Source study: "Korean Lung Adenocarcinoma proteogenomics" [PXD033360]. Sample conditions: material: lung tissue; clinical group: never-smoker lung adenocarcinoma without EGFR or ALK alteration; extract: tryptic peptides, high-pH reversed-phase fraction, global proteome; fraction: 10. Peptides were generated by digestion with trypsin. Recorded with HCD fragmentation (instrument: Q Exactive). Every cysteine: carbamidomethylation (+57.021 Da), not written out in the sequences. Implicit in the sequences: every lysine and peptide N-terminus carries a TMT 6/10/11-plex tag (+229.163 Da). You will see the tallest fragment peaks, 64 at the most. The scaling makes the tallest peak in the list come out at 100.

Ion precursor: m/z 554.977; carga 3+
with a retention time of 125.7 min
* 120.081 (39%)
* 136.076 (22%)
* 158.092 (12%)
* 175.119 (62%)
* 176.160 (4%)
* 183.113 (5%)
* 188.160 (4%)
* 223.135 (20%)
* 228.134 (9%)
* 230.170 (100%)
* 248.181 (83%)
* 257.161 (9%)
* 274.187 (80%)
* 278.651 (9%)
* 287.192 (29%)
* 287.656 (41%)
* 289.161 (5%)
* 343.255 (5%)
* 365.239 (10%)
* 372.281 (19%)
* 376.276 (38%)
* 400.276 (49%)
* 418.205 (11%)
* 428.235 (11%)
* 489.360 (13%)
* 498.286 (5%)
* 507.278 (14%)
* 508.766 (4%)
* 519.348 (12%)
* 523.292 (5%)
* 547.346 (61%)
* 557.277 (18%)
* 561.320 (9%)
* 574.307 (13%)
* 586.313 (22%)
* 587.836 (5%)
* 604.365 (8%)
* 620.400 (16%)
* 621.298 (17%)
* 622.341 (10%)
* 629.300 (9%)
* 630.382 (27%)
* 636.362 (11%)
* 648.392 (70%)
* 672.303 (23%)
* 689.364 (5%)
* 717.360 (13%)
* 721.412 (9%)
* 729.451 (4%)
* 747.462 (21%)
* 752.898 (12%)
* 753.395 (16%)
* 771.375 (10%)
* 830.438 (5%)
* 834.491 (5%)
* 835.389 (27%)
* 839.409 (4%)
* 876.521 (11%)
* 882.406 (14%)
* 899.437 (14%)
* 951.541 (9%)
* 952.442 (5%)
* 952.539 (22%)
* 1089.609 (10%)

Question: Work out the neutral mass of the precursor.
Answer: Result 1661.909 Da; calc: (m/z − 1.00728) × 3.

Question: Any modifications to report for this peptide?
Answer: No modifications to list.

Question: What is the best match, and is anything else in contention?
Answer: GIFTVQVDENRR - 0.99

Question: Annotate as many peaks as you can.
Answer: 175.119 [y1], 223.135 [y3++], 574.307 [y4], 287.656 [y4++], 287.192 [b1], 400.276 [b2], 547.346 [b3], 648.392 [b4], 747.462 [b5], 1089.609 [b8], 158.092 [y1-NH3], 428.235 [y3-NH3], 557.277 [y4-NH3], 278.651 [y4-H2O++], 672.303 [y5-NH3], 771.375 [y6-NH3], 899.437 [y7-NH3], 630.382 [b4-H2O], 729.451 [b5-H2O], 372.281 [a2], 519.348 [a3], 620.400 [a4], 228.134 [VQ internal], 120.081 [immonium F], 230.170 [tag ion]

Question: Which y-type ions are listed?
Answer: y1, y3 and y4.

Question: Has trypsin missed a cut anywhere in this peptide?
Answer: Uncut after R11; total 1.